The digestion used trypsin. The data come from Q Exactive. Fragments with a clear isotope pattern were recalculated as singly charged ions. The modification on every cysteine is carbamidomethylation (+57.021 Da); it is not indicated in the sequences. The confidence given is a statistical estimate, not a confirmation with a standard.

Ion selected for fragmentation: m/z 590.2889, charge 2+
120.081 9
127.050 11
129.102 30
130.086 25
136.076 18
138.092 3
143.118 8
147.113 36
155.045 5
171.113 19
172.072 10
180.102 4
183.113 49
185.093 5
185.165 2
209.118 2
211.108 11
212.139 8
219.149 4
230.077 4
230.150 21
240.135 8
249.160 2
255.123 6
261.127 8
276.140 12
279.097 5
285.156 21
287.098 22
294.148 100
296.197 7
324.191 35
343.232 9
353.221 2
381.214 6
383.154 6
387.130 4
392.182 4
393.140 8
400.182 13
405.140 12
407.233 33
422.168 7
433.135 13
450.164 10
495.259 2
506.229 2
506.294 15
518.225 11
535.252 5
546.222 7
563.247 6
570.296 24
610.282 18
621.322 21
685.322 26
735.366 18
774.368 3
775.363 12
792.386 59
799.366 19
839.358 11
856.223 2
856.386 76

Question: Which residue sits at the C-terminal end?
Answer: Lysine [K].

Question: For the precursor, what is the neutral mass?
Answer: The neutral mass is 1178.563 Da, from (m/z − 1.00728) × 2.

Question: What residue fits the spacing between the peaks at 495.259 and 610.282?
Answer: The residue mass of aspartate (D) is 115.027, which matches the gap of 115.023.

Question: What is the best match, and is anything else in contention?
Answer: [-17.0265]-QVLGNDYIM[+15.9949]K
Reliability: very strong, 99%

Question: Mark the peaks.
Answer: 129.102 = y1-H2O+, 130.086 = y1-NH3+, 136.076 = immonium Y, 143.118 = LG-CO internal, 147.113 = y1+, 171.113 = LG internal, 172.072 = GN internal, 183.113 = a2+, 211.108 = b2+, 230.077 = ND internal, 230.150 = y2-CH4SO+, 261.127 = IM[+15.9949] internal, 276.140 = y2-H2O+, 279.097 = DY internal, 285.156 = LGN internal, 287.098 = GND internal, 294.148 = y2+, 296.197 = a3+, 324.191 = b3+, 343.232 = y3-CH4SO+, 353.221 = a4+, 381.214 = b4+, 392.182 = DYI internal, 393.140 = NDY internal, 400.182 = y6++, 407.233 = y3+, 450.164 = GNDY internal, 495.259 = b5+, 506.294 = y4-CH4SO+, 570.296 = y4+, 610.282 = b6+, 621.322 = y5-CH4SO+, 685.322 = y5+, 735.366 = y6-CH4SO+, 792.386 = y7-CH4SO+, 799.366 = y6+, 839.358 = y7-NH3+, 856.386 = y7+

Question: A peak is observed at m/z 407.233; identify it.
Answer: You are looking at y3+ at m/z 407.233, which corresponds to the last 3 residues (IMK), charge 1+.

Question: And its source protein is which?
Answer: Phycobilisome rod linker polypeptide (Synpcc7942_1050, Q31PD9), residues 42 to 51 (other genes whose proteins hold it: 1).

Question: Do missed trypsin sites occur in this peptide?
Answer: The peptide contains none.

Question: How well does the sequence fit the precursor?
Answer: The error is -0.8 ppm relative to the theoretical m/z of 590.2894.